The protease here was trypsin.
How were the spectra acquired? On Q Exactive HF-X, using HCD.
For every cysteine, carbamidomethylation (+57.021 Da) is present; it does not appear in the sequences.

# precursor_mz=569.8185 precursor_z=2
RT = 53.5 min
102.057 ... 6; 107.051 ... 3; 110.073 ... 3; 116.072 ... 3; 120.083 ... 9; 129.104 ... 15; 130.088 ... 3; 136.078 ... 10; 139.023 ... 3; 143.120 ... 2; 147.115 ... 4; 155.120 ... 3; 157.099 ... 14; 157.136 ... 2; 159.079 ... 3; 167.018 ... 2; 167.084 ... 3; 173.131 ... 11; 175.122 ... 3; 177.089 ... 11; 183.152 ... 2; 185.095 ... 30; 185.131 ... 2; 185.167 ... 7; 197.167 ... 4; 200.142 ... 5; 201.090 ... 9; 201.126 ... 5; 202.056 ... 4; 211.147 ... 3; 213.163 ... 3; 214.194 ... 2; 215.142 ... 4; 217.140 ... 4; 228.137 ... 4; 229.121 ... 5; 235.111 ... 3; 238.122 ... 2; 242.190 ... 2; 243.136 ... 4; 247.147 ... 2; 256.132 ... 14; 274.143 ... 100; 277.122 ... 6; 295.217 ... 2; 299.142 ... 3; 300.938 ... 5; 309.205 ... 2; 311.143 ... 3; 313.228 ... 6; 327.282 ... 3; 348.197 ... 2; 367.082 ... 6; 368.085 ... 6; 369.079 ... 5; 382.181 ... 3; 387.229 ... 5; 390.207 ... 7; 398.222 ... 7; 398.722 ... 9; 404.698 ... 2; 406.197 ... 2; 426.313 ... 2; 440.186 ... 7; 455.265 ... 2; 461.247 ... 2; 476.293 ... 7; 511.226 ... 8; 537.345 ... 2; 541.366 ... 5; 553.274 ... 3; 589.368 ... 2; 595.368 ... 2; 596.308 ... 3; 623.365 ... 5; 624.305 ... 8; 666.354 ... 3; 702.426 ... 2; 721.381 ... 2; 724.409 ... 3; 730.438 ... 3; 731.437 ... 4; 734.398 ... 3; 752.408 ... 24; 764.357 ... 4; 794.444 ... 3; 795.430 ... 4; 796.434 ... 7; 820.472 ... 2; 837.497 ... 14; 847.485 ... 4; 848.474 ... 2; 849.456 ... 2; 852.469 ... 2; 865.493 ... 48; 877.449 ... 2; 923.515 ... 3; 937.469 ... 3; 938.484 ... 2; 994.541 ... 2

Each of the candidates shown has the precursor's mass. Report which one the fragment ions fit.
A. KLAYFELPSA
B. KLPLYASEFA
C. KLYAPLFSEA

KLAYFELPSA, listed as A.

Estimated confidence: secure
Peak identities: 274.143 y3 | 865.493 b7 | 185.095 internal-PS | 752.408 b6 | 837.497 a7 | 256.132 y3-18 | 157.099 internal-PS-28 | 177.089 y2 | 136.078 immonium Y | 120.083 immonium F | 511.226 internal-AYFE | 390.207 internal-FEL | 476.293 b4 | 440.186 internal-YFE | 277.122 internal-FE | 313.228 b3 | 102.057 immonium E | 623.365 b5 | 387.229 y4 | 847.485 b7-18 | 215.142 internal-EL-28 | 243.136 internal-EL | 553.274 internal-YFEL | 724.409 a6 | 311.143 internal-YF | 734.398 b6-18 | 167.084 internal-PS-18 | 382.181 internal-AYF | 159.079 y2-18 | 211.147 internal-LP | 235.111 internal-AY | 348.197 internal-LAY | 214.194 a2 | 242.190 b2 | 295.217 b3-18 | 157.136 internal-LA-28 | 595.368 a5 | 185.131 internal-LA | 183.152 internal-LP-28 | 848.474 b7-17